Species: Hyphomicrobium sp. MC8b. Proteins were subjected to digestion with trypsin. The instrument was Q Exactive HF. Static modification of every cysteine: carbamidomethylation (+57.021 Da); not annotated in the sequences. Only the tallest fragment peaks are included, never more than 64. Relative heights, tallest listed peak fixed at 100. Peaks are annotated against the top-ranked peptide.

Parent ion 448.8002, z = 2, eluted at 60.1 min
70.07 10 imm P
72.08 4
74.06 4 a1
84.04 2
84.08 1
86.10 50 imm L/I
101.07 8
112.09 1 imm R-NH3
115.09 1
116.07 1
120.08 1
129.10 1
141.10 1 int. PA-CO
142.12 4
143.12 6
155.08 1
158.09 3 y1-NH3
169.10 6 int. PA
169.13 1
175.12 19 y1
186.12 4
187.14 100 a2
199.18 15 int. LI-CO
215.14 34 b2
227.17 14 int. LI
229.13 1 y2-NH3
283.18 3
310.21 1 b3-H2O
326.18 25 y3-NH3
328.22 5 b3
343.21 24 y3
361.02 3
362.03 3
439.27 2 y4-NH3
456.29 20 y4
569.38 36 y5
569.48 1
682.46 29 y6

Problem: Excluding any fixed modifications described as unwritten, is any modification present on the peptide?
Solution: The answer is no.

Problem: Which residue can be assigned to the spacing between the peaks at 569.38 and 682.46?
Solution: Observed difference: 113.08. Matching residue: leucine or isoleucine (L/I). Residue mass: 113.08.

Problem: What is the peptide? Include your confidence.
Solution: TLILIPAR, confident, 99%

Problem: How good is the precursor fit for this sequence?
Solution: The m/z calculates to 448.8000, so the error is +0.4 ppm.